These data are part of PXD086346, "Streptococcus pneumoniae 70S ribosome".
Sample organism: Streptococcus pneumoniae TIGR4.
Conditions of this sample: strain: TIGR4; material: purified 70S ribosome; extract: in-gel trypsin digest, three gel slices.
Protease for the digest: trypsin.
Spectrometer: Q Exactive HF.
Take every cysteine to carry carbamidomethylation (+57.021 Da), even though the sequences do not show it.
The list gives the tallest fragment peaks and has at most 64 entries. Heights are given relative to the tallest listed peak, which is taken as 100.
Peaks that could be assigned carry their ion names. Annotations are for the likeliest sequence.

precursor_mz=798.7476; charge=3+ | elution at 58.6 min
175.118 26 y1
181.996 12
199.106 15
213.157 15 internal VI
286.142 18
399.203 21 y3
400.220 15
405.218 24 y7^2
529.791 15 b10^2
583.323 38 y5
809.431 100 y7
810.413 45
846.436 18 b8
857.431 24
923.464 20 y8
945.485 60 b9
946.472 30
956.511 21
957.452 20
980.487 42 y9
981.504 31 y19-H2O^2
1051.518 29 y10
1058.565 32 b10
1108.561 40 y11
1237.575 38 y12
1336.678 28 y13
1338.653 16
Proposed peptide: VTVDKDSTVIVEGAGNPEAISHR
Match confidence: 0.99
Elemental formula: C101H168N30O37 | Theoretical neutral mass: 2393.2187 Da | Precursor error: +1.0 ppm | Share of listed intensity explained: 73% | Bonds covered: 12 of 22 | Measured neutral mass: 2393.221 Da | Order not fixed by the main ion series: V1-T8, P17-E18, A19-I20, S21-H22